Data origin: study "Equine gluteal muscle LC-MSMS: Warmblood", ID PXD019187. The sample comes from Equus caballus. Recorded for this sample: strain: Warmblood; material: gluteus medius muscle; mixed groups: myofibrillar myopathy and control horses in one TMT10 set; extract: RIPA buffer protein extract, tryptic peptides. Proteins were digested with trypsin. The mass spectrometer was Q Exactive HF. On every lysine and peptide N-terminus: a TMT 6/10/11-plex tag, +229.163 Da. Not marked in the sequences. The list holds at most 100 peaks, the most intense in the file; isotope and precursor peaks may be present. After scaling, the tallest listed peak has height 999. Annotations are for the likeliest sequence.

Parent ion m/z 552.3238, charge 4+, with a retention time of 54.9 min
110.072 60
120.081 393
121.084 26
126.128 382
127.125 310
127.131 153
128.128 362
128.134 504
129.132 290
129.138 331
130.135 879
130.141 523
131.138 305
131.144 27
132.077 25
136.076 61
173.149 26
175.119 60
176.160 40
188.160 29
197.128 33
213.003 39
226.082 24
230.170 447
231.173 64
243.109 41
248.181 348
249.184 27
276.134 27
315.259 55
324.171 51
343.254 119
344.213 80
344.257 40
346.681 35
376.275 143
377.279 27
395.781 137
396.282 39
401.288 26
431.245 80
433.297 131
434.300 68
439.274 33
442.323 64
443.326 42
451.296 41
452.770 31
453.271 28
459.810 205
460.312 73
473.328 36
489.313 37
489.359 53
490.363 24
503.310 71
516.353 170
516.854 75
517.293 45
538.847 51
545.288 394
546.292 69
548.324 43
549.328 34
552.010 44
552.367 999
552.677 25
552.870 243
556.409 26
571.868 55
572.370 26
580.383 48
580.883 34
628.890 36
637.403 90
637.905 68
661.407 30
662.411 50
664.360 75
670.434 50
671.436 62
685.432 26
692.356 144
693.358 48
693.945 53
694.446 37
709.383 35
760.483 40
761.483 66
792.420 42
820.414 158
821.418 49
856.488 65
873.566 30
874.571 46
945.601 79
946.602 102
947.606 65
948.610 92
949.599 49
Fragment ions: 120.081 (immonium F), 121.084 (immonium F+i), 126.128 (reporter ion), 127.125 (reporter ion), 127.131 (reporter ion), 128.128 (reporter ion), 128.134 (reporter ion), 129.132 (reporter ion), 129.138 (reporter ion), 130.135 (reporter ion), 130.141 (reporter ion), 131.138 (reporter ion), 131.144 (reporter ion), 230.170 (tag ion), 231.173 (tag ion+i), 243.109 (internal NQ), 276.134 (internal FQ), 344.213 (b1), 376.275 (y1), 377.279 (y1+i), 395.781 (y3²⁺), 396.282 (y3²⁺+i), 431.245 (b2), 451.296 (y4-NH3²⁺), 459.810 (y4²⁺), 460.312 (y4²⁺+i), 516.353 (y5²⁺), 516.854 (y5²⁺+i), 517.293 (a3), 545.288 (b3), 546.292 (b3+i), 571.868 (y6-NH3²⁺), 572.370 (y6-NH3²⁺+i), 580.383 (y6²⁺), 580.883 (y6²⁺+i), 628.890 (y7-NH3²⁺), 637.403 (y7²⁺), 637.905 (y7²⁺+i), 664.360 (a4), 685.432 (y8-NH3²⁺), 692.356 (b4), 693.358 (b4+i), 693.945 (y8²⁺), 694.446 (y8²⁺+i), 792.420 (a5), 820.414 (b5), 821.418 (b5+i)
Match: NSNFQLNQLQGKK
Probability correct: 0.95
Modified residues: only the fixed ones | Formula: C89[13C]12H167N24[15N]3O27 | Theoretical neutral mass: 2205.2838 Da | Backbone bonds with an ion: 11 of 12 | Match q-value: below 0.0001 | Order taken from the database: G11-K12